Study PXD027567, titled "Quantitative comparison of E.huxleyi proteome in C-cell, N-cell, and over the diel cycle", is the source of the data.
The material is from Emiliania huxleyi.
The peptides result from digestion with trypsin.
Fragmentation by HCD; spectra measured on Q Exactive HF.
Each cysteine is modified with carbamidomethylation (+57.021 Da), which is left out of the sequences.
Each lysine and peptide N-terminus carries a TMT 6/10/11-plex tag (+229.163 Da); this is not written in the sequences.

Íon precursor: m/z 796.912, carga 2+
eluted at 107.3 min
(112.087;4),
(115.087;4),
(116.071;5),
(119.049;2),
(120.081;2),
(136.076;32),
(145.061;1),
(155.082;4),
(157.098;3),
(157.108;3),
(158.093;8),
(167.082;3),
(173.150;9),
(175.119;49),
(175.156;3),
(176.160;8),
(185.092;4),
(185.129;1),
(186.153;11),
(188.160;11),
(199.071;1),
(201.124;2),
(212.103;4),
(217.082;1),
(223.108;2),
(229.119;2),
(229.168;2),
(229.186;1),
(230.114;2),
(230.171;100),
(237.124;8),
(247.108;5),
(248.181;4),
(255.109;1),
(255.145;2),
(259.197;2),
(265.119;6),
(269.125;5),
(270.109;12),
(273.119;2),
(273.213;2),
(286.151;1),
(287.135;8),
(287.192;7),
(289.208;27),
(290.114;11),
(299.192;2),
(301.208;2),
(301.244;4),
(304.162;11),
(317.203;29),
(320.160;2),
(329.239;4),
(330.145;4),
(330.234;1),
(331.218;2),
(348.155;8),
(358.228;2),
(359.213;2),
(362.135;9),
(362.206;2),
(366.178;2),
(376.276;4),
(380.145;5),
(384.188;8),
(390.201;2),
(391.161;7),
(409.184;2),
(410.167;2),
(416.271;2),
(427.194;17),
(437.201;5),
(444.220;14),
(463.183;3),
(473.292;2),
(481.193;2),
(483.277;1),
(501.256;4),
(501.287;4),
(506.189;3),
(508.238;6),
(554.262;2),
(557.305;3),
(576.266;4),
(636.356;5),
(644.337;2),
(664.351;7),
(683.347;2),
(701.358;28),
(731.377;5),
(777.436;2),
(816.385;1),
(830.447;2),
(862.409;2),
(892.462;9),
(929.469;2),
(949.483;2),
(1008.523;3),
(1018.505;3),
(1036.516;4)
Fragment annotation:
- y1 +R, 175.12
- y4 +PGD, 444.22
- y5 +L, 557.31
- y6 +S, 644.34
- y7 +G, 701.36
- y8 +D, 816.39
- y9 +L, 929.47
- b1 +S, 317.20
- b3 +PS, 501.29
- b4 +Y, 664.35
- b5 +L, 777.44
- b6 +D, 892.46
- b7 +G, 949.48
- b8 +S, 1036.52
- y1-H2O, 157.11
- y1-NH3, 158.09
- y2-NH3, 273.12
- y3-NH3, 330.15
- y4-NH3, 427.19
- y7-H2O, 683.35
- b3-H2O, 483.28
- b8-H2O, 1018.51
- a1, 289.21
- a3, 473.29
- a4, 636.36
- a8, 1008.52
- PGD internal, 270.11
- PSY internal, 348.16
- PSYLD internal, 576.27
- Imm-R-NH3, 112.09
- Imm-Y, 136.08
- whole tag, 230.17
Best match: SPSYLDGSLPGDR
Posterior probability: 99%
Modifications: only the fixed ones | Formula: C66[13C]4H110N17[15N]O24 | Theoretical neutral mass: 1591.8045 Da | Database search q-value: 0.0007 | Order not shown by the fragments: P2-S3, P10-D12